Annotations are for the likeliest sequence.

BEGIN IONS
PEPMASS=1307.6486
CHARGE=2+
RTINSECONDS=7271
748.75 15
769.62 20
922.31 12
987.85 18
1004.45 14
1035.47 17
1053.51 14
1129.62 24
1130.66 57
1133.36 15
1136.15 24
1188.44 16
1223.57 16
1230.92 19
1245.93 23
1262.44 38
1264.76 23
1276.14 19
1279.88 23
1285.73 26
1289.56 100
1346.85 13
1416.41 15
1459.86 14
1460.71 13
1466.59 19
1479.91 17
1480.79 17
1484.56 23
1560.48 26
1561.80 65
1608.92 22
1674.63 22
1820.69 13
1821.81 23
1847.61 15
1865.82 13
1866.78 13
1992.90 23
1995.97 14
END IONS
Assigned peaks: y6 769.62 | y9 1130.66 | y11 1346.85 | y13 1561.80 | y14 1674.63 | y15 1821.81 | b10 1053.51 | b14 1484.56 | b18 1992.90 | b9-18 922.31 | b14-18 1466.59 | b10-18 or y17(2+) 1035.47
ID: TAVSGETFFITNDTPTYFWALAR[Label:13C(6)] 90%
PTMs: a heavy SILAC label on R23
Mass error: -0.8 ppm
Explained intensity: 34%
Bonds covered: 7 of 22
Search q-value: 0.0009
Measured neutral mass: 2613.283 Da
Residues the ladder does not order: T1-F8, T11-N12, D13-T14, P15-Y17, W19-R23

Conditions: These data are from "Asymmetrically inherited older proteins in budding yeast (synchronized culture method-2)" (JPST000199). The sample derives from Saccharomyces cerevisiae. Conditions of this sample: run type: fraction series; material: daughter cells; time: one synchronized cell cycle from virgin G1 cells; fraction: 4. The proteins were cleaved with trypsin. Acquisition was done on LTQ Orbitrap. Fragment m/z values are accurate only to about 0.5.